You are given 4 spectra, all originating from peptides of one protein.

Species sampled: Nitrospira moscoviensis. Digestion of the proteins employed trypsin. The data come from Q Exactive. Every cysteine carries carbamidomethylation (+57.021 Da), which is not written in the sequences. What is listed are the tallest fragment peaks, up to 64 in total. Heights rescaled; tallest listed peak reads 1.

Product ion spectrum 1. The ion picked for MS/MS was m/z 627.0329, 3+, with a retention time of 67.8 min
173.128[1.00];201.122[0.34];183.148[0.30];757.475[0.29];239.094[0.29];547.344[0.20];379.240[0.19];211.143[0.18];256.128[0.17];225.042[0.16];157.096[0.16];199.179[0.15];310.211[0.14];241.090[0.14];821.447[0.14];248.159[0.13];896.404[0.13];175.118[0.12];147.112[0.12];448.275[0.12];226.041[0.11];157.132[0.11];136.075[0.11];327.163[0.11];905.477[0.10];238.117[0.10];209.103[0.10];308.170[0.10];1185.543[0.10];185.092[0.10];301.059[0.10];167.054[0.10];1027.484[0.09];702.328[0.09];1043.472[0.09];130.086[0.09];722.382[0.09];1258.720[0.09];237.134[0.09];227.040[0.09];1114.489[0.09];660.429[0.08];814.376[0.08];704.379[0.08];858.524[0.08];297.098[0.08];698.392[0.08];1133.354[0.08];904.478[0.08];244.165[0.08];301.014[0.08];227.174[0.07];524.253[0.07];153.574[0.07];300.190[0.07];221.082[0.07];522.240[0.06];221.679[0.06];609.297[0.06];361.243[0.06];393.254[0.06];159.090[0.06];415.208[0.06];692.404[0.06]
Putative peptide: SLIAVHAETVTPIVSLTK 99%
Identified fragments:
173.128[1.00] [a2];201.122[0.34] [b2];183.148[0.30] [?];757.475[0.29] [y7];239.094[0.29] [?];547.344[0.20] [y5];379.240[0.19] [y7^2];211.143[0.18] [?];256.128[0.17] [?];225.042[0.16] [?];157.096[0.16] [?];199.179[0.15] [?];310.211[0.14] [int PIV];241.090[0.14] [?];821.447[0.14] [b8];248.159[0.13] [y2];896.404[0.13] [?];175.118[0.12] [?];147.112[0.12] [y1];448.275[0.12] [y4];226.041[0.11] [?];157.132[0.11] [?];136.075[0.11] [?];327.163[0.11] [?];905.477[0.10] [?];238.117[0.10] [?];209.103[0.10] [?];308.170[0.10] [int AVH];1185.543[0.10] [?];185.092[0.10] [?];301.059[0.10] [?];167.054[0.10] [?];1027.484[0.09] [?];702.328[0.09] [?];1043.472[0.09] [?];130.086[0.09] [y1-NH3];722.382[0.09] [?];1258.720[0.09] [y12];237.134[0.09] [?];227.040[0.09] [?];1114.489[0.09] [?];660.429[0.08] [y6];814.376[0.08] [?];704.379[0.08] [?];858.524[0.08] [y8];297.098[0.08] [?];698.392[0.08] [y13^2];1133.354[0.08] [?];904.478[0.08] [b9-H2O];244.165[0.08] [?];301.014[0.08] [?];227.174[0.07] [?];524.253[0.07] [?];153.574[0.07] [?];300.190[0.07] [int IVS];221.082[0.07] [?];522.240[0.06] [?];221.679[0.06] [?];609.297[0.06] [?];361.243[0.06] [y3];393.254[0.06] [?];159.090[0.06] [?];415.208[0.06] [?];692.404[0.06] [b7]

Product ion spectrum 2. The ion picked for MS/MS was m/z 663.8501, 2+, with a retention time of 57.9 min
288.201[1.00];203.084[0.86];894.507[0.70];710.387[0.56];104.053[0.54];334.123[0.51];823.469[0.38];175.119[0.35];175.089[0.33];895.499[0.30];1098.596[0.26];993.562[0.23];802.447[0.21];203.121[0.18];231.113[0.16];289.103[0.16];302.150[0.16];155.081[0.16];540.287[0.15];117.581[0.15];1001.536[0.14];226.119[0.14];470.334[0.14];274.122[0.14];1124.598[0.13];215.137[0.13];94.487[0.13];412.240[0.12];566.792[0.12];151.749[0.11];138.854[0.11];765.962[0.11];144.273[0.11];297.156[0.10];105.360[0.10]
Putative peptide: MAMVALGIHDIR 99%
Identified fragments:
288.201[1.00] [y2];203.084[0.86] [b2];894.507[0.70] [y8];710.387[0.56] [y6];104.053[0.54] [immonium M];334.123[0.51] [b3];823.469[0.38] [y7];175.119[0.35] [y1];175.089[0.33] [a2];895.499[0.30] [?];1098.596[0.26] [?];993.562[0.23] [y9];802.447[0.21] [?];203.121[0.18] [int MV-CO];231.113[0.16] [int MV];289.103[0.16] [?];302.150[0.16] [int AMV];155.081[0.16] [?];540.287[0.15] [y4];117.581[0.15] [?];1001.536[0.14] [?];226.119[0.14] [?];470.334[0.14] [?];274.122[0.14] [?];1124.598[0.13] [y10];215.137[0.13] [?];94.487[0.13] [?];412.240[0.12] [y7^2];566.792[0.12] [?];151.749[0.11] [?];138.854[0.11] [?];765.962[0.11] [?];144.273[0.11] [?];297.156[0.10] [?];105.360[0.10] [?]

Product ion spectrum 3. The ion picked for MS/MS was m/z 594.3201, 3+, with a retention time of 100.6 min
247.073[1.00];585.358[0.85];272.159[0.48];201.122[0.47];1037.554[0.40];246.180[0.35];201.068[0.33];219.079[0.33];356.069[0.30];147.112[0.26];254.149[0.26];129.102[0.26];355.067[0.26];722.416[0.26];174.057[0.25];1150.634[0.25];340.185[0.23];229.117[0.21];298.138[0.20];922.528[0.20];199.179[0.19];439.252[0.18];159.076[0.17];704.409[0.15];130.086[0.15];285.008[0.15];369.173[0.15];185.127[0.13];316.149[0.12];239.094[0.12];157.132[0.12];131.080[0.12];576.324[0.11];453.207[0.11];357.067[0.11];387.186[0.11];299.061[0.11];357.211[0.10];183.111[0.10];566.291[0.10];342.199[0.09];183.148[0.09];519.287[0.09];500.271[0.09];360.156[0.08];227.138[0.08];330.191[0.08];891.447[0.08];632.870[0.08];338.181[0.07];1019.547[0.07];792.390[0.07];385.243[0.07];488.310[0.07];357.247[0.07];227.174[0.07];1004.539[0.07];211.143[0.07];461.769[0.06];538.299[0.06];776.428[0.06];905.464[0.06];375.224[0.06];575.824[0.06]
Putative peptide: MDISALIDSLHPLEVK 99%
Identified fragments:
247.073[1.00] [b2];585.358[0.85] [y5];272.159[0.48] [int ISA];201.122[0.47] [int IS];1037.554[0.40] [y9];246.180[0.35] [y2];201.068[0.33] [?];219.079[0.33] [a2];356.069[0.30] [?];147.112[0.26] [y1];254.149[0.26] [int ISA-H2O];129.102[0.26] [y1-H2O];355.067[0.26] [?];722.416[0.26] [y6];174.057[0.25] [?];1150.634[0.25] [y10];340.185[0.23] [int PLE];229.117[0.21] [int DI];298.138[0.20] [int DIS-H2O];922.528[0.20] [y8];199.179[0.19] [int LI-CO];439.252[0.18] [int PLEV];159.076[0.17] [int SA];704.409[0.15] [y6-H2O];130.086[0.15] [y1-NH3];285.008[0.15] [?];369.173[0.15] [?];185.127[0.13] [int AL];316.149[0.12] [int DIS];239.094[0.12] [?];157.132[0.12] [int AL-CO];131.080[0.12] [int SA-CO];576.324[0.11] [?];453.207[0.11] [int DSLH];357.067[0.11] [?];387.186[0.11] [int DISA];299.061[0.11] [?];357.211[0.10] [y3-H2O];183.111[0.10] [int IS-H2O];566.291[0.10] [?];342.199[0.09] [int LID];183.148[0.09] [int PL-CO];519.287[0.09] [y9^2];500.271[0.09] [?];360.156[0.08] [b3];227.138[0.08] [?];330.191[0.08] [?];891.447[0.08] [?];632.870[0.08] [?];338.181[0.07] [int SLH];1019.547[0.07] [y9-H2O];792.390[0.07] [?];385.243[0.07] [int ISAL];488.310[0.07] [y4];357.247[0.07] [?];227.174[0.07] [int LI];1004.539[0.07] [?];211.143[0.07] [int PL];461.769[0.06] [y8^2];538.299[0.06] [?];776.428[0.06] [?];905.464[0.06] [?];375.224[0.06] [y3];575.824[0.06] [y10^2]

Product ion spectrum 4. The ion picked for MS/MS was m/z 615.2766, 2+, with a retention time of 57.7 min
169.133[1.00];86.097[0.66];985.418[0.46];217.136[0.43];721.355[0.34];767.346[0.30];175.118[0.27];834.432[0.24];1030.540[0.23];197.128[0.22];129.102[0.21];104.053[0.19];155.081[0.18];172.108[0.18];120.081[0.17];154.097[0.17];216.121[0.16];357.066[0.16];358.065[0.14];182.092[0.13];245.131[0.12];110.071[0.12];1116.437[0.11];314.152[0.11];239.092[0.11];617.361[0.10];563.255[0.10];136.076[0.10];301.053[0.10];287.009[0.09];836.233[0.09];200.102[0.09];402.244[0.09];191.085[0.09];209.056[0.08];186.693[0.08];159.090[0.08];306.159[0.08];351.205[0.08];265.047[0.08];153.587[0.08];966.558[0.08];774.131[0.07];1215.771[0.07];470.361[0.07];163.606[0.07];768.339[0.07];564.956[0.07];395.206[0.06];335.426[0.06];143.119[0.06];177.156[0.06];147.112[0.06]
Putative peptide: LMSMGFQEMR 99%
Identified fragments:
169.133[1.00] [?];86.097[0.66] [immonium L/I];985.418[0.46] [y8];217.136[0.43] [a2];721.355[0.34] [?];767.346[0.30] [y6];175.118[0.27] [y1];834.432[0.24] [?];1030.540[0.23] [?];197.128[0.22] [?];129.102[0.21] [?];104.053[0.19] [immonium M];155.081[0.18] [?];172.108[0.18] [?];120.081[0.17] [immonium F];154.097[0.17] [?];216.121[0.16] [?];357.066[0.16] [?];358.065[0.14] [?];182.092[0.13] [?];245.131[0.12] [b2];110.071[0.12] [?];1116.437[0.11] [?];314.152[0.11] [b3-H2O];239.092[0.11] [?];617.361[0.10] [?];563.255[0.10] [y4];136.076[0.10] [?];301.053[0.10] [?];287.009[0.09] [?];836.233[0.09] [?];200.102[0.09] [?];402.244[0.09] [?];191.085[0.09] [?];209.056[0.08] [?];186.693[0.08] [?];159.090[0.08] [?];306.159[0.08] [y2];351.205[0.08] [?];265.047[0.08] [?];153.587[0.08] [?];966.558[0.08] [?];774.131[0.07] [?];1215.771[0.07] [?];470.361[0.07] [?];163.606[0.07] [?];768.339[0.07] [?];564.956[0.07] [?];395.206[0.06] [?];335.426[0.06] [?];143.119[0.06] [?];177.156[0.06] [?];147.112[0.06] [?]

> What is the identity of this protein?
Phenylalanine--tRNA ligase alpha subunit (pheS, A0A0K2G826).

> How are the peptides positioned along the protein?
MDISALIDSLHPLEVK (1-16), SLIAVHAETVTPIVSLTK (57-74), LMSMGFQEMR (273-282), MAMVALGIHDIR (493-504).

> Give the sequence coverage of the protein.
Together they cover 56 out of 521 residues (11%).